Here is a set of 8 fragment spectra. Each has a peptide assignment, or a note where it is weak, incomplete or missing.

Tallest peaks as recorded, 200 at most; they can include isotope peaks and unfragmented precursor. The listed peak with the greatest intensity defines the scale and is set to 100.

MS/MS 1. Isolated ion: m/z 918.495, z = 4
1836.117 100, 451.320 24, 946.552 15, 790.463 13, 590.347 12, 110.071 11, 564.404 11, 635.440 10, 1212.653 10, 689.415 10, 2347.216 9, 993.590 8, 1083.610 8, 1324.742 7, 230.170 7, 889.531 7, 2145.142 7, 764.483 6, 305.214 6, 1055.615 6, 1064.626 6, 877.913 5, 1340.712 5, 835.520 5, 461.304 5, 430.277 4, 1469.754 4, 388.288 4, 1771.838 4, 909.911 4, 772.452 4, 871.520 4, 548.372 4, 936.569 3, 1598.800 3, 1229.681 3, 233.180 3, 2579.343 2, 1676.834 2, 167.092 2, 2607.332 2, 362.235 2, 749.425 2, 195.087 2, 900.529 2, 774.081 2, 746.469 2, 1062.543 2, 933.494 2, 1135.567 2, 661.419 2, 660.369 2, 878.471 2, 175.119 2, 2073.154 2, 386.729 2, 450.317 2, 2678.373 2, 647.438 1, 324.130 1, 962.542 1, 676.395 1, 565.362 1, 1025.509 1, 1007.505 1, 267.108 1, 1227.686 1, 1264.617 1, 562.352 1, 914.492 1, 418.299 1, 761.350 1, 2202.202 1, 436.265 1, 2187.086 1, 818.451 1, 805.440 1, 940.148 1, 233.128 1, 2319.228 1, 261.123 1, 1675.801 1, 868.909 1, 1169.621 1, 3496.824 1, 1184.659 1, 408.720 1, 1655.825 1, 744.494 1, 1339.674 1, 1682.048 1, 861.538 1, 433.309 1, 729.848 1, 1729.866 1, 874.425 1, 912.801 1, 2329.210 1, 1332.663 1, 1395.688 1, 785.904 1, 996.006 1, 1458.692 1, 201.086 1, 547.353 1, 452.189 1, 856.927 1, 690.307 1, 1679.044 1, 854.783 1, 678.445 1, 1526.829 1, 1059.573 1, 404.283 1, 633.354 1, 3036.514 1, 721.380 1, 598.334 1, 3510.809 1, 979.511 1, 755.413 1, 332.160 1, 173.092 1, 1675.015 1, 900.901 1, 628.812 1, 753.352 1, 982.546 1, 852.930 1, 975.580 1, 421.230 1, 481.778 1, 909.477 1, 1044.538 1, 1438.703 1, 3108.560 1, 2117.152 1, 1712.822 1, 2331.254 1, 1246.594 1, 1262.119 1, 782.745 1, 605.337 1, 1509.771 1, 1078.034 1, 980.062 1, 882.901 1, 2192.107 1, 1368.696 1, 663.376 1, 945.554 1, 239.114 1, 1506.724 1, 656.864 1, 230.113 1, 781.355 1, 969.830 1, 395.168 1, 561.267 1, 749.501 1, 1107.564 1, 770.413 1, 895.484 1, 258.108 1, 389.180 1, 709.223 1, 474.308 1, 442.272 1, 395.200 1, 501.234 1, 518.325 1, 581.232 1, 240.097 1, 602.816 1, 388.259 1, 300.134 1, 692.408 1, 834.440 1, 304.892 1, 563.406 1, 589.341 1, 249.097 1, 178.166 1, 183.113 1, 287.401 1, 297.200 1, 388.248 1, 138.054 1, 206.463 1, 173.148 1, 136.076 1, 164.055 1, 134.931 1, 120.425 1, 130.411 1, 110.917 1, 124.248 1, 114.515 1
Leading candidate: (+304.21)-GVEVTVGHEQEEGGK(+304.21)W(+15.99)PYAGTAEAIK(+304.21)
How sure: more likely than not
Close rivals: none in contention
Annotation: 110.071 (H immonium) | 136.076 (Y immonium) | 167.092 (internal GH-CO) | 173.092 (internal TA) | 195.087 (internal GH) | 201.086 (internal AE) | 230.113 (internal AGT) | 233.128 (internal PY-CO) | 239.114 (internal HE-CO) | 240.097 (internal EQ-H2O) | 249.097 (internal HE-H2O) | 258.108 (internal EQ) | 261.123 (internal PY) | 267.108 (internal HE) | 300.134 (internal W(+15.99)P) | 305.214 (whole tag) | 324.130 (internal GHE) | 332.160 (internal PYA) | 362.235 (b1) | 389.180 (internal PYAG) | 395.168 (internal HEQ) | 433.309 (a2) | 451.320 (y1) | 452.189 (internal GHEQ) | 461.304 (b2) | 547.353 (internal GGK(+304.21)) | 561.267 (internal PYAGTA) | 562.352 (a3) | 564.404 (y2) | 590.347 (b3) | 605.337 (y9-H2O²⁺) | 635.440 (y3) | 661.419 (a4) | 676.395 (internal EGGK(+304.21)) | 689.415 (b4) | 692.408 (internal GK(+304.21)W(+15.99)) | 746.469 (y4-H2O) | 749.425 (internal GGK(+304.21)W(+15.99)) | 764.483 (y4) | 772.452 (b5-H2O) | 790.463 (b5) | 835.520 (y5) | 856.927 (b14²⁺) | 861.538 (a6) | 871.520 (b6-H2O) | 889.531 (b6) | 936.569 (y6) | 946.552 (b7) | 969.830 (b22³⁺) | 975.580 (y7-H2O) | 980.062 (y12²⁺) | 993.590 (y7) | 1055.615 (a8) | 1064.626 (y8) | 1083.610 (b8) | 1184.659 (a9) | 1212.653 (b9) | 1227.686 (y9) | 1324.742 (y10) | 1340.712 (b10) | 1469.754 (b11) | 1526.829 (y11) | 1598.800 (b12) | 1655.825 (b13) | 2073.154 (y14) | 2117.152 (a15) | 2145.142 (b15) | 2202.202 (y15) | 2319.228 (a16) | 2329.210 (b16-H2O) | 2331.254 (y16) | 2347.216 (b16) | 2579.343 (a18) | 2607.332 (b18) | 2678.373 (b19) | 3036.514 (b23)

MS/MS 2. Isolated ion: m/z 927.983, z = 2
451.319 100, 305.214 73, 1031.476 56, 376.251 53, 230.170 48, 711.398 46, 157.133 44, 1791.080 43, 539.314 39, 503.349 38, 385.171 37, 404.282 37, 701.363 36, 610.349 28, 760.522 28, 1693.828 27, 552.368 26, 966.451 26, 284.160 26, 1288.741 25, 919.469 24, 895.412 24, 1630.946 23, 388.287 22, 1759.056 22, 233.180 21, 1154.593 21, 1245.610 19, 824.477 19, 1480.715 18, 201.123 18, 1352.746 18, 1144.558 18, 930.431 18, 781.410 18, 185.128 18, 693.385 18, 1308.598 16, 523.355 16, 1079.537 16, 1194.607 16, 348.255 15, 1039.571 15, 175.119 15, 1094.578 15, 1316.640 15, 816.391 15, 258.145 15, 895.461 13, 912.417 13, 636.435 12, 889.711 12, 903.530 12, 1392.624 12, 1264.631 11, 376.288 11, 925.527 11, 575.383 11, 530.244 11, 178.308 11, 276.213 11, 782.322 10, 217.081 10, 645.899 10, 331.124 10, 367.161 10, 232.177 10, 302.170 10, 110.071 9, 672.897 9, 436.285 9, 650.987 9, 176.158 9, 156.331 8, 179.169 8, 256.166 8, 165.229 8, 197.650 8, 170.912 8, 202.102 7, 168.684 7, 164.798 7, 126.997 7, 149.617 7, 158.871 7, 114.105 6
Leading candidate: [+304.2071]-AYATITNN[+0.9840]C[+45.9877]TK[+304.2071]
How sure: highly likely
Close rivals: none in contention
From protein: Titin (Ttn, A2ASS6)
Position in protein: 27033-27043
Annotation: 305.214 (whole tag) | 331.124 (internal TNN[+0.9840]) | 348.255 (a1) | 376.251 (b1) | 451.319 (y1) | 539.314 (b2) | 552.368 (y2) | 610.349 (b3) | 693.385 (b4-H2O) | 701.363 (y3) | 711.398 (b4) | 816.391 (y4) | 824.477 (b5) | 912.417 (y5-H2O) | 919.469 (precursor-NH3²⁺) | 925.527 (b6) | 930.431 (y5) | 1031.476 (y6) | 1039.571 (b7) | 1144.558 (y7) | 1154.593 (b8) | 1245.610 (y8) | 1316.640 (y9)

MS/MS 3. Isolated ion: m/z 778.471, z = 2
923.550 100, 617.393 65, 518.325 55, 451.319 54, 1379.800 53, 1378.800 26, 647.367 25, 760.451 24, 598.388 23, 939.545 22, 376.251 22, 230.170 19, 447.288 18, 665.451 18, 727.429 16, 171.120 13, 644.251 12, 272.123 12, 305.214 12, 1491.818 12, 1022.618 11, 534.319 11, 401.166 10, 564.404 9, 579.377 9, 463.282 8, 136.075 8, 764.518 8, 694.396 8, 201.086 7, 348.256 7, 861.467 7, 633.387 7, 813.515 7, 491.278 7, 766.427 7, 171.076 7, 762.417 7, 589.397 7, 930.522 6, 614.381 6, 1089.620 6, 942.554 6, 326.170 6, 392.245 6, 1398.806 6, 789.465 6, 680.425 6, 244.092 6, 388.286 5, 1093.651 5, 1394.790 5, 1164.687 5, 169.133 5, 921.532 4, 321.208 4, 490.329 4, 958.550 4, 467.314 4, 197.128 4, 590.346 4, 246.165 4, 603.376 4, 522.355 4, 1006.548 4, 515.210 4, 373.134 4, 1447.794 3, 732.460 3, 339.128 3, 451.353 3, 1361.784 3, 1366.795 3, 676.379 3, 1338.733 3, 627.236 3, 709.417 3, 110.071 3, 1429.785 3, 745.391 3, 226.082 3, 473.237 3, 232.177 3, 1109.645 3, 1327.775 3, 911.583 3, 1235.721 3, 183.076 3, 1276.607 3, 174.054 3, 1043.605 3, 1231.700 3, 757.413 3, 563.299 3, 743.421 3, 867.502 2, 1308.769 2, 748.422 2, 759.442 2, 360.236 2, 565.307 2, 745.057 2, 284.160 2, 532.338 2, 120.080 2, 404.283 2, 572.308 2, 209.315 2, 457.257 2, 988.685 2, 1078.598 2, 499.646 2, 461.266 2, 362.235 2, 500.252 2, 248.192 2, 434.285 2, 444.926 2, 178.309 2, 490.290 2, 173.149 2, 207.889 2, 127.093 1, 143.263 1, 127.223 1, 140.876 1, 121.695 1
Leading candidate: no confident match

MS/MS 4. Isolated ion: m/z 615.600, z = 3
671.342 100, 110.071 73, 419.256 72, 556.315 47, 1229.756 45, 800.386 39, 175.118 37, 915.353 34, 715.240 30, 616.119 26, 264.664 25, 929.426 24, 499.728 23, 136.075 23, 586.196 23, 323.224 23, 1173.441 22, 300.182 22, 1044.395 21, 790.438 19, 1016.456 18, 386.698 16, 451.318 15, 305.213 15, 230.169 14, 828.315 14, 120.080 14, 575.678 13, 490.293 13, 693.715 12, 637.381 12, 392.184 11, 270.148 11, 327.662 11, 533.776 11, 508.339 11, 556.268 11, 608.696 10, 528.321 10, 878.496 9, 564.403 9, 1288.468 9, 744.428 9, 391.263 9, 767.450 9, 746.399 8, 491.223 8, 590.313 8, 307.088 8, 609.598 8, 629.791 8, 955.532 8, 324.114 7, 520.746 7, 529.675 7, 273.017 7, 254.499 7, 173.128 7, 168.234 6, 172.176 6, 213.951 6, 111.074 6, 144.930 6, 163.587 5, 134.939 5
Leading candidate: [+304.2071]-NHDEESLEC[+45.9877]LC[+45.9877]R with an M+1 precursor
How sure: highly likely
Close rivals: none in contention
Annotation: 110.071 (H immonium) | 111.074 (H immonium isotope) | 175.118 (y1) | 270.148 (b2-NH3²⁺) | 305.213 (whole tag) | 307.088 (y2-NH3) | 324.114 (y2) | 327.662 (b3-NH3²⁺) | 391.263 (a1) | 392.184 (b4-NH3²⁺) | 419.256 (b1) | 499.728 (b6-H2O²⁺) | 528.321 (a2) | 556.268 (b7-H2O²⁺) | 556.315 (b2) | 586.196 (y4) | 629.791 (b8²⁺) | 671.342 (b3) | 715.240 (y5) | 800.386 (b4) | 828.315 (y6) | 915.353 (y7) | 929.426 (b5) | 1016.456 (b6) | 1044.395 (y8) | 1173.441 (y9) | 1288.468 (y10)

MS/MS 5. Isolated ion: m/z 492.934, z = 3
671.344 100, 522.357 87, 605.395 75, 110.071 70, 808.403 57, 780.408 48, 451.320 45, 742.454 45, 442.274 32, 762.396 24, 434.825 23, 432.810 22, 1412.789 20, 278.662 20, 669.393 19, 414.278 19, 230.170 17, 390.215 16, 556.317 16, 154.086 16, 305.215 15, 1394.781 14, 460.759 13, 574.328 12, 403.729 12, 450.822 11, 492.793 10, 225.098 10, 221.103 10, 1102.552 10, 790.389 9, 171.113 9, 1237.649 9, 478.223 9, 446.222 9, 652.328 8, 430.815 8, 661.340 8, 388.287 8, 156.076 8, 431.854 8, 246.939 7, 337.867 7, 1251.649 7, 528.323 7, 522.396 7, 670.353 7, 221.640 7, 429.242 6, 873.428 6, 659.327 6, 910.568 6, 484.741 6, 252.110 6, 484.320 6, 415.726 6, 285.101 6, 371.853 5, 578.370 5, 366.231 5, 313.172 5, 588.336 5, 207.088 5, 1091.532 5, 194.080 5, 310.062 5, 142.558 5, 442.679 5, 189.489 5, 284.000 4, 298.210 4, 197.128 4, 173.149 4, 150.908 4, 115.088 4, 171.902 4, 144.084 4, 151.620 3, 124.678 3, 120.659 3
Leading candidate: (+304.21)-HNN(+0.98)HM(+15.99)AK(+304.21)
How sure: almost certain
Close rivals: none in contention
PTMs: a TMTpro tag on the N-terminus, deamidation on N3, oxidation on M5 and a TMTpro tag on K7
Backbone bonds with an ion: 6 of 6
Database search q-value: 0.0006
Residues whose order the peaks leave open: none
Annotation: 110.071 (H immonium) | 221.640 (b1²⁺) | 278.662 (b2²⁺) | 285.101 (internal HM(+15.99)) | 305.215 (whole tag) | 403.729 (y4²⁺) | 414.278 (a1) | 442.274 (b1) | 451.320 (y1) | 478.223 (b5²⁺) | 522.357 (y2) | 528.323 (a2) | 556.317 (b2) | 605.395 (y3-CH4SO) | 669.393 (y3) | 671.344 (b3) | 742.454 (y4-CH4SO) | 780.408 (a4) | 790.389 (b4-H2O) | 808.403 (b4)

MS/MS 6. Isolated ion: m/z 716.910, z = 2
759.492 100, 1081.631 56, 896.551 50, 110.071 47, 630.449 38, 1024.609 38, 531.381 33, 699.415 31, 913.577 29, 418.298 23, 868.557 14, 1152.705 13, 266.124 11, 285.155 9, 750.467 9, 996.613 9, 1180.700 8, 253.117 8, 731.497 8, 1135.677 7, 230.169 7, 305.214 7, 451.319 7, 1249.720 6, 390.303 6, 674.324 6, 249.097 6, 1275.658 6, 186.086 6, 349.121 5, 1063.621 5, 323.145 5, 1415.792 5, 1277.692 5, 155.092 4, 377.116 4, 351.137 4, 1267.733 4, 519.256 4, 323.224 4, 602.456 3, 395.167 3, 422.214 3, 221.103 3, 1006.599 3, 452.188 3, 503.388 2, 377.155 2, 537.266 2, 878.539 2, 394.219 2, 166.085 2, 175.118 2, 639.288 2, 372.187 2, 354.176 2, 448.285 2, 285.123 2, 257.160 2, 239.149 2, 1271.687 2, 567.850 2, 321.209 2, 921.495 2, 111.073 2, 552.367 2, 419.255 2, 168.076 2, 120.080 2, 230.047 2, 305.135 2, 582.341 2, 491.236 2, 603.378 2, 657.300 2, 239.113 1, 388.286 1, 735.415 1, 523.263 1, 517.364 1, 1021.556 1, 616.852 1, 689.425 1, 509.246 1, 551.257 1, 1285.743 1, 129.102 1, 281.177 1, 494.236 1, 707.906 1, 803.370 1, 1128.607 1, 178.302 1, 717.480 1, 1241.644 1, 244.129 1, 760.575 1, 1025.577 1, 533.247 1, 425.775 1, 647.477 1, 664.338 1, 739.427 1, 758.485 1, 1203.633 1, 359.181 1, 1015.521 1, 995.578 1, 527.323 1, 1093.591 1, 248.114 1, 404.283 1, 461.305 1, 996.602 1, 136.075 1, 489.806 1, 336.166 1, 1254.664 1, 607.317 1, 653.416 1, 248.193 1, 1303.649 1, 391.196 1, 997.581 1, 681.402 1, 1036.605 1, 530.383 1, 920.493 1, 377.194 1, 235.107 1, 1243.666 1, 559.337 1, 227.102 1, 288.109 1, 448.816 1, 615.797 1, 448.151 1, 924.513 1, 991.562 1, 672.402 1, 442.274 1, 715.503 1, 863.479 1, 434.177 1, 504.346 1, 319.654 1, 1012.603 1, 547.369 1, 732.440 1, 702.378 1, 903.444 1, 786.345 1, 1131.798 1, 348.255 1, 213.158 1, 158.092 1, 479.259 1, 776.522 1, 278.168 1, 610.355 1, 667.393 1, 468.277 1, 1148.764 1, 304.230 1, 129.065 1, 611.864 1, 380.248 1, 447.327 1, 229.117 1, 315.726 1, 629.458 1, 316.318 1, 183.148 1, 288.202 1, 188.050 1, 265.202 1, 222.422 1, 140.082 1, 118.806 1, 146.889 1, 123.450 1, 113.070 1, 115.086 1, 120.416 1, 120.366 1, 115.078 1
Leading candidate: (+304.21)-LLVEHQGVSF
How sure: almost certain
Close rivals: none in contention
PTMs: a TMTpro tag on the N-terminus
Backbone bonds with an ion: 9 of 9
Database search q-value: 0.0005
From protein: Medium-chain specific acyl-CoA dehydrogenase, mitochondrial (Acadm, P45952)
Position in protein: 312-321
Residues whose order the peaks leave open: none
Annotation: 110.071 (H immonium) | 111.073 (H immonium isotope) | 120.080 (F immonium) | 158.092 (internal QG-CO) | 166.085 (y1) | 186.086 (internal QG) | 213.158 (internal LV) | 229.117 (internal VE) | 235.107 (y2-H2O) | 244.129 (internal GVS) | 253.117 (y2) | 266.124 (internal HQ) | 285.155 (internal QGV) | 305.214 (whole tag) | 323.145 (internal HQG) | 372.187 (internal QGVS) | 377.155 (internal EHQ-H2O) | 390.303 (a1) | 391.196 (y4-H2O) | 395.167 (internal EHQ) | 418.298 (b1) | 422.214 (internal HQGV) | 452.188 (internal EHQG) | 479.259 (internal LVEH) | 494.236 (internal VEHQ) | 503.388 (a2) | 519.256 (y5-H2O) | 531.381 (b2) | 537.266 (y5) | 582.341 (b8-NH3²⁺) | 602.456 (a3) | 630.449 (b3) | 657.300 (y6-NH3) | 674.324 (y6) | 707.906 (precursor-H2O²⁺) | 731.497 (a4) | 759.492 (b4) | 786.345 (y7-NH3) | 803.370 (y7) | 868.557 (a5) | 878.539 (b5-H2O) | 896.551 (b5) | 996.613 (a6) | 1006.599 (b6-H2O) | 1015.521 (y9) | 1024.609 (b6) | 1063.621 (b7-H2O) | 1081.631 (b7) | 1152.705 (a8) | 1180.700 (b8) | 1249.720 (b9-H2O) | 1267.733 (b9)

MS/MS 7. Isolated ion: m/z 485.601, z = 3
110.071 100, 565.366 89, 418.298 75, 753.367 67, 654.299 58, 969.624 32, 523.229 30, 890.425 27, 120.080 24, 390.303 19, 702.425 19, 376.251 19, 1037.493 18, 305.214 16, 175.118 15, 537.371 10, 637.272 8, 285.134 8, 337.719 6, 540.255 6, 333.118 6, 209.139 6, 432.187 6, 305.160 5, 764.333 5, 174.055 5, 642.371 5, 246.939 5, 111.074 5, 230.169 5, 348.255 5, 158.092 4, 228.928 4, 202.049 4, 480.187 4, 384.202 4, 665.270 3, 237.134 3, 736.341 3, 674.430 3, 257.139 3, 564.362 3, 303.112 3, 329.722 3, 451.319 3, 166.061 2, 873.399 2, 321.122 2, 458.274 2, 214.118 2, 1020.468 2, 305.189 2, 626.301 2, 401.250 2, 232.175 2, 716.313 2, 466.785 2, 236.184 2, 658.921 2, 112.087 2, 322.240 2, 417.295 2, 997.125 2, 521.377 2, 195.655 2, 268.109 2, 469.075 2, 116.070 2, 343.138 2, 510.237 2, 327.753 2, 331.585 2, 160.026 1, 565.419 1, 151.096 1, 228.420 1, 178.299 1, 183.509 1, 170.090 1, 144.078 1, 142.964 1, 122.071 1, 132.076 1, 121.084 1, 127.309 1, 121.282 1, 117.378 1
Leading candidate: (+304.21)-IFHVNW(+31.99)FR
How sure: highly likely
Close rivals: none in contention
PTMs: a TMTpro tag on the N-terminus and dioxidation on W6
Backbone bonds with an ion: 6 of 7
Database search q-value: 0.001
Residues whose order the peaks leave open: W6-F7
Annotation: 110.071 (H immonium) | 111.074 (H immonium isotope) | 112.087 (R-NH3 immonium) | 120.080 (F immonium) | 121.084 (F immonium isotope) | 158.092 (y1-NH3) | 175.118 (y1) | 209.139 (internal HV-CO) | 214.118 (internal VN) | 237.134 (internal HV) | 257.139 (internal FH-CO) | 285.134 (internal FH) | 305.160 (y2-NH3) | 305.214 (whole tag) | 333.118 (internal NW(+31.99)) | 384.202 (internal FHV) | 390.303 (a1) | 401.250 (b4²⁺) | 418.298 (b1) | 432.187 (internal VNW(+31.99)) | 458.274 (b5²⁺) | 480.187 (internal NW(+31.99)F) | 523.229 (y3-NH3) | 537.371 (a2) | 540.255 (y3) | 565.366 (b2) | 637.272 (y4-NH3) | 654.299 (y4) | 674.430 (a3) | 702.425 (b3) | 736.341 (y5-NH3) | 753.367 (y5) | 873.399 (y6-NH3) | 890.425 (y6) | 1020.468 (y7-NH3) | 1037.493 (y7)

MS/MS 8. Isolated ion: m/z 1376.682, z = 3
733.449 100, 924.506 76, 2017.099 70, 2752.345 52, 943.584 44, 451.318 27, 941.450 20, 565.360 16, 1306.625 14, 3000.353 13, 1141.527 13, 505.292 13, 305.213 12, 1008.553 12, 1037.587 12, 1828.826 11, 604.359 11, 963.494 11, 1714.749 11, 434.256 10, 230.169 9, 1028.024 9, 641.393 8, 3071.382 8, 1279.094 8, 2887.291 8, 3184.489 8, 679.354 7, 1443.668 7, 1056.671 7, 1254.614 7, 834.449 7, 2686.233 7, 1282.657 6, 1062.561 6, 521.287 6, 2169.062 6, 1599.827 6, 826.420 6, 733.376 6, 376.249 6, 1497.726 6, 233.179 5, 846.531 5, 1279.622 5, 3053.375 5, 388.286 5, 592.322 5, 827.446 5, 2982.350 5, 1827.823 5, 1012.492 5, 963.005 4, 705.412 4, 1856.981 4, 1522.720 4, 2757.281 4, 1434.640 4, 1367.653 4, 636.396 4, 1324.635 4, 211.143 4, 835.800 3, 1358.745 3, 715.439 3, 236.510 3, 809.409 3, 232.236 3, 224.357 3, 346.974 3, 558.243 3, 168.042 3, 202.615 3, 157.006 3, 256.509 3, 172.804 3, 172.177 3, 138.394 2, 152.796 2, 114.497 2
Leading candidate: (+304.21)-AEVTEEVEDGK(+304.21)EEDEEEEAEN(+0.98)ALPIPANK(+304.21) with an M+1 precursor
How sure: highly likely
Close rivals: none in contention
PTMs: a TMTpro tag on the N-terminus, a TMTpro tag on K11, deamidation on N21 and a TMTpro tag on K29
Backbone bonds with an ion: 18 of 28
From protein: STE20-like serine/threonine-protein kinase (Slk, O54988)
Position in protein: 309-337
Residues whose order the peaks leave open: E8-D9, G10-E12, E13-D14, E15-N21
Annotation: 305.213 (whole tag) | 376.249 (b1) | 451.318 (y1) | 505.292 (b2) | 565.360 (y2) | 604.359 (b3) | 636.396 (y3) | 705.412 (b4) | 715.439 (y4-H2O) | 733.449 (y4) | 834.449 (b5) | 846.531 (y5) | 943.584 (y6) | 963.005 (b12²⁺) | 963.494 (b6) | 1056.671 (y7) | 1062.561 (b7) | 1306.625 (b9) | 1434.640 (b20-NH3²⁺) | 2169.062 (b14) | 2982.350 (b21-H2O) | 3000.353 (b21) | 3053.375 (b22-H2O) | 3071.382 (b22) | 3184.489 (b23)

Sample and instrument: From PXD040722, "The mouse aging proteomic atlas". The biological source of the sample is Mus musculus. Enzyme used for proteolysis: trypsin. Spectra from Orbitrap Fusion Lumos.